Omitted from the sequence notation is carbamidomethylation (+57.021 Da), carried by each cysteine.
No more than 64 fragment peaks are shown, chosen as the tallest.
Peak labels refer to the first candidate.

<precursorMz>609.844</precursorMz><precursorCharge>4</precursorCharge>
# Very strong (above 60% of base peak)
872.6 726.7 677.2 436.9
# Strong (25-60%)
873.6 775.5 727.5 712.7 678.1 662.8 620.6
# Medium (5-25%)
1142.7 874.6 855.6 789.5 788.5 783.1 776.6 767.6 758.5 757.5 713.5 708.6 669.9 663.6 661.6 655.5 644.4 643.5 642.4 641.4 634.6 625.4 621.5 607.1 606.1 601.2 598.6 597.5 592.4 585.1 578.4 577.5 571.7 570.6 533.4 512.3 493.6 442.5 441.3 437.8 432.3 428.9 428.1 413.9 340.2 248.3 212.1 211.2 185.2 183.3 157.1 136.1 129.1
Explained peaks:
248.3 → y2 +TK
432.3 → y4 +AI
533.4 → y5 +T
661.6 → y6 +Q
775.5 → y7 +N
872.6 → y8 +P
436.9 → y8++
493.6 → y9++ +I
712.7 → y13++
185.2 → b2 +IA
1142.7 → b10
620.6 → b11++ +P
677.2 → b12++ +I
726.7 → b13++ +V
783.1 → b14++ +I
757.5 → y7-H2O
855.6 → y8-NH3
625.4 → b6-H2O
157.1 → a2
643.5 → b6 or y6-H2O
136.1 → immonium Y
776.6 → y7 13C
873.6 → y8 13C
Interpretation: IAYAHSLKEEPIVIPNQTAITK, secure
Modifications: none
Chemical formula: C111H182N28O33
Intensity explained: 56%
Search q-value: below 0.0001
Species: Toxoplasma gondii
Measured neutral mass: 2435.347 Da

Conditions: Sample from Toxoplasma gondii. Protein cleavage by trypsin. The experiment used Orbitrap Eclipse as its mass spectrometer. Fragment tolerance: 0.5 m/z.